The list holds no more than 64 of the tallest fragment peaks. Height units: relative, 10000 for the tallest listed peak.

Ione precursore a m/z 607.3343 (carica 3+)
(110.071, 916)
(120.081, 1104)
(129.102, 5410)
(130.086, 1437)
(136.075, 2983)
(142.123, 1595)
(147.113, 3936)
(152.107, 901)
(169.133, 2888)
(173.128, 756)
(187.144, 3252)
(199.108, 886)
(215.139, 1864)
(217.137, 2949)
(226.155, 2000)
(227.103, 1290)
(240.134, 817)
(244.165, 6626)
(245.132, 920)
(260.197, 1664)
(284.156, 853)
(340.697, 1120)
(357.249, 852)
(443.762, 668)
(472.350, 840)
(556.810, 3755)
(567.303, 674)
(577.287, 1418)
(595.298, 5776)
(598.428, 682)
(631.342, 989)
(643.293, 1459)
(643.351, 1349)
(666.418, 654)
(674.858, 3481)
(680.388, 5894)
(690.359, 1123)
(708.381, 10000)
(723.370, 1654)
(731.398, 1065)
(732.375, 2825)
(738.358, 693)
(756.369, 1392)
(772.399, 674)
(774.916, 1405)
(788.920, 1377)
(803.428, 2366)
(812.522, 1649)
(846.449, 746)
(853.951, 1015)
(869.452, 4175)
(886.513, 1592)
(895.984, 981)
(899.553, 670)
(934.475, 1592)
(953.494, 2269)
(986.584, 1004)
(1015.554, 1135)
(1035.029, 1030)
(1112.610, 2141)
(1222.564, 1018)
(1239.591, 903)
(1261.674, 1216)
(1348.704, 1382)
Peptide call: FRGFSIPEC[+57.0215]QKLLPK (confident)
Mods: carbamidomethylation on C9
Formula: C84H134N22O21S
Share of listed intensity explained: 54%
Cleavages seen: 8 of 14
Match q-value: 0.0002
From protein: Citrate synthase, mitochondrial (CS, O75390)
Protein positions: 93-107
Measured neutral mass: 1818.981 Da
What each peak is: 120.081 [Imm-F], 129.102 [y(1)-H2O], 130.086 [y(1)-NH3], 147.113 [y(1)], 199.108 [internal-PE-CO], 226.155 [y(2)-H2O], 227.103 [internal-PE], 244.165 [y(2)], 357.249 [y(3)], 443.762 [y(7)++], 556.810 [y(9)++], 567.303 [a(5)], 577.287 [b(5)-H2O], 595.298 [b(5)], 598.428 [y(5)], 680.388 [a(6)], 708.381 [b(6)], 723.370 [b(12)-H2O++], 732.375 [b(12)++], 756.369 [internal-PEC[+57.0215]QKL], 788.920 [b(13)++], 886.513 [y(7)], 934.475 [b(8)], 1015.554 [y(8)], 1112.610 [y(9)], 1222.564 [b(10)]

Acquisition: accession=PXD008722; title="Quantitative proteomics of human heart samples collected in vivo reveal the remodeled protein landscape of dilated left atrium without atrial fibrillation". Sample organism: Homo sapiens. Sample details: material: right atrium biopsy; clinical group: mitral valve regurgitation; fraction: 6. Enzyme: trypsin. Instrument: Q Exactive, HCD.